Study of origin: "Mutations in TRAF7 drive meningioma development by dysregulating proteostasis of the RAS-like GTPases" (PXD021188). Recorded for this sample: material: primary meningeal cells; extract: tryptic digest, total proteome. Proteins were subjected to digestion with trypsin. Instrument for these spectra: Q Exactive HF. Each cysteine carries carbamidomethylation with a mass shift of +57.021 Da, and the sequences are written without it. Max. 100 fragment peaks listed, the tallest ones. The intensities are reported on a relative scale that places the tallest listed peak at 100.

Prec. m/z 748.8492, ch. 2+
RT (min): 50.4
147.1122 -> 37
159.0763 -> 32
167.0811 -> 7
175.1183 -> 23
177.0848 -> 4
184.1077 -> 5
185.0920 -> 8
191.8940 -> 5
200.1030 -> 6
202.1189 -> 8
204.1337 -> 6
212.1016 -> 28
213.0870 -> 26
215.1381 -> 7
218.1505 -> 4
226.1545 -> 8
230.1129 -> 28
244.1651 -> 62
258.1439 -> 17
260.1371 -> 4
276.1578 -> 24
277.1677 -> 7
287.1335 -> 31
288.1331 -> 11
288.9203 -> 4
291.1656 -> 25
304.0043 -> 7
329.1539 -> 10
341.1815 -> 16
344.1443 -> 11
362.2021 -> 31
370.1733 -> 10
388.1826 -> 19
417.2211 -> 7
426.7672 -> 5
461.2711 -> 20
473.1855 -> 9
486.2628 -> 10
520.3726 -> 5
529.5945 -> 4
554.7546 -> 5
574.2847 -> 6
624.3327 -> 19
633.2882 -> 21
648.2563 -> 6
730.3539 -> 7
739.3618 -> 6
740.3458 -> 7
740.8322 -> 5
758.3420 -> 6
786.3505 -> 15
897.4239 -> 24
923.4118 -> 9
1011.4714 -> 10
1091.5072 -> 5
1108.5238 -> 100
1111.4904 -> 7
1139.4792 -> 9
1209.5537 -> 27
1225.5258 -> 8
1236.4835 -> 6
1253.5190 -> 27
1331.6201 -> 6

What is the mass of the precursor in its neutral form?
First m/z − 1.00728, then × 2: 1495.684 Da.

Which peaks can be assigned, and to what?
{"y1 +K": 147.1122, "y2 +P": 244.1651, "y5 +SEN": 574.2847, "b3 +RGD": 329.1539, "b6 +FFY": 786.3505, "b7 +H": 923.4118, "b9 +SE": 1139.4792, "b10 +N": 1253.5190, "y2-H2O": 226.1545, "y3-NH3": 341.1815, "y10-H2O^2": 633.2882, "b10-NH3": 1236.4835, "a9": 1111.4904, "a10": 1225.5258, "p-NH3^2": 740.3458}

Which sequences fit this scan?
RGDFFYHSENPK, 99%